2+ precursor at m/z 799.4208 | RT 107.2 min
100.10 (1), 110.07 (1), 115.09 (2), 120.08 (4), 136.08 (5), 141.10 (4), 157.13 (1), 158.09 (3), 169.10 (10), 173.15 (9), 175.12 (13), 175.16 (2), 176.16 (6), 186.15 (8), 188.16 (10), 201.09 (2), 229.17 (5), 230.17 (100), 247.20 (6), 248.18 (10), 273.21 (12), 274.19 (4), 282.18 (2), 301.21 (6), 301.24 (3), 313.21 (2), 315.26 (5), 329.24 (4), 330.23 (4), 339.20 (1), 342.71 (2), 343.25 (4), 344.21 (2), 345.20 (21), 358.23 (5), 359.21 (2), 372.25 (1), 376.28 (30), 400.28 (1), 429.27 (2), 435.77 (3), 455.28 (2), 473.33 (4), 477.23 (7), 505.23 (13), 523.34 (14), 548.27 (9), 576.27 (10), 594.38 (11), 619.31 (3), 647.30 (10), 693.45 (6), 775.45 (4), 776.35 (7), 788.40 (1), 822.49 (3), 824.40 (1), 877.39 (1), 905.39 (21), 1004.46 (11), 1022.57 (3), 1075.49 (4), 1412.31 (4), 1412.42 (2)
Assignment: [TMT6plex]-DC[Carbamidomethyl]AAEEVAFK[TMT6plex] (99%)
Matched intensity: 61%; Bonds covered: 9 of 9; Protein match: Ubiquinol oxidase (EMIHUDRAFT_462437, R1FIP1); Protein's organism: Emiliania huxleyi; Precursor neutral mass: 1596.827 Da
Matched peaks: 230.17 whole tag, 376.28 y1, 905.39 b6, 345.20 b1, 523.34 y2, 505.23 b2, 1004.46 b7, 594.38 y3, 647.30 b4, 576.27 b3, 548.27 a3, 477.23 a2, 776.35 b5, 693.45 y4, 1075.49 b8, 120.08 imm F, 619.31 a4, 1022.57 y7, 822.49 y5, 877.39 a6

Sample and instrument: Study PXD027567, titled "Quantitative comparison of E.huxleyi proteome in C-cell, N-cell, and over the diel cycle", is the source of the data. The sample material stems from Emiliania huxleyi. The protein sample was treated with trypsin for digestion. Peptides were fragmented with HCD and the spectra were recorded on Q Exactive HF.